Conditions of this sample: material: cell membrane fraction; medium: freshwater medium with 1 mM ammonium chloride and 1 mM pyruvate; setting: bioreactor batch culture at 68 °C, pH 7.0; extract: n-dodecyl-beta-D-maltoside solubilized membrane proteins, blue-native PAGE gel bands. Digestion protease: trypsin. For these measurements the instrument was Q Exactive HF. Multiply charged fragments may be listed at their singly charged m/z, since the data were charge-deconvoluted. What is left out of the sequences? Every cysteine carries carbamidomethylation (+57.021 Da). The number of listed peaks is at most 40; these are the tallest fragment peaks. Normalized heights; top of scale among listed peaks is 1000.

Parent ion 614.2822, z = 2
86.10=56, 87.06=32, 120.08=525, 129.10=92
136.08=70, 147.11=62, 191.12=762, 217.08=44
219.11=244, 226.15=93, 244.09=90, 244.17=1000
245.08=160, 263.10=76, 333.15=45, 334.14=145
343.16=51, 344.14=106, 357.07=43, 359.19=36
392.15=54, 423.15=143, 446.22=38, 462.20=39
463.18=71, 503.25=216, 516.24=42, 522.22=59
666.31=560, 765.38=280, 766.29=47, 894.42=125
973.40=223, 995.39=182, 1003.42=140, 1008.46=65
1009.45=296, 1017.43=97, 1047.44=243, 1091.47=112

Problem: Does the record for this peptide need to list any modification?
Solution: Yes. The peptide carries the following: deamidation on N3.

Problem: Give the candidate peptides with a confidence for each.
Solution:
1. AFN(+0.98)EVYGSDPK, probability 99%

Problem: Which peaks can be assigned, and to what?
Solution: 244.17 y2 | 191.12 a2 | 666.31 y6 | 120.08 imm F | 1009.45 y9 | 765.38 y7 | 219.11 b2 | 503.25 y5 | 245.08 int. N(+0.98)E | 334.14 b3 | 423.15 int. YGSD | 894.42 y8 | 344.14 int. N(+0.98)EV | 226.15 y2-H2O | 129.10 y1-H2O | 263.10 int. FN(+0.98) | 463.18 b4 | 136.08 imm Y | 147.11 y1 | 392.15 int. FN(+0.98)E | 217.08 int. N(+0.98)E-CO | 446.22 y4 | 359.19 y3